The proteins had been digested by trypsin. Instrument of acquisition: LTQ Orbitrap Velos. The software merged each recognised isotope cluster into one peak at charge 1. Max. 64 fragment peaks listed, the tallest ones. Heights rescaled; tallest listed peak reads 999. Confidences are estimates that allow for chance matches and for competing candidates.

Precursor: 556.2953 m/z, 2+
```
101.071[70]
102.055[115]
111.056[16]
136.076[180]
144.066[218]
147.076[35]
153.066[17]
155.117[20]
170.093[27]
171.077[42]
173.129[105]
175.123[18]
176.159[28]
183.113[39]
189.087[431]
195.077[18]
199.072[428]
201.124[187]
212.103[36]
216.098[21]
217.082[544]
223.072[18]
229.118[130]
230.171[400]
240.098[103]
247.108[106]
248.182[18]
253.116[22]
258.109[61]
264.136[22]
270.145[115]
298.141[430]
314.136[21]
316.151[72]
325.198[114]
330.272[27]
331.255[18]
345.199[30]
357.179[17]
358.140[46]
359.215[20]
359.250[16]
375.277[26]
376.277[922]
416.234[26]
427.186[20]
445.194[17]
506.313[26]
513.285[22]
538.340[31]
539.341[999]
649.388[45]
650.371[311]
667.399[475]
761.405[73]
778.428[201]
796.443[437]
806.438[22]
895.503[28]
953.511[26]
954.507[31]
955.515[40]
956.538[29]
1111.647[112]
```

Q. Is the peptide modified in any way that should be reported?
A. Yes. Mods: a TMT 6/10/11-plex tag on K7.

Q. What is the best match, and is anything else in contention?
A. DTVEQYK[TMT6plex]
Certainty: 98%

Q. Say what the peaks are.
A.
101.071: Imm-Q
102.055: Imm-E
136.076: Imm-Y
173.129: int. TV-28
183.113: int. TV-18
189.087: a2
199.072: b2-18
201.124: int. TV
217.082: b2
229.118: int. VE
230.171: whole tag
240.098: int. EQ-18
258.109: int. EQ
298.141: b3-18
316.151: b3
357.179: int. VEQ
359.250: y1-17
376.277: y1
427.186: b4-18
445.194: b4
539.341: y2
649.388: y3-18
650.371: y3-17
667.399: y3
778.428: y4-18
796.443: y4
895.503: y5

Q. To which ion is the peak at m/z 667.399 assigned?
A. m/z 667.399: y3, the last 3 residues (QYK), charge 1+.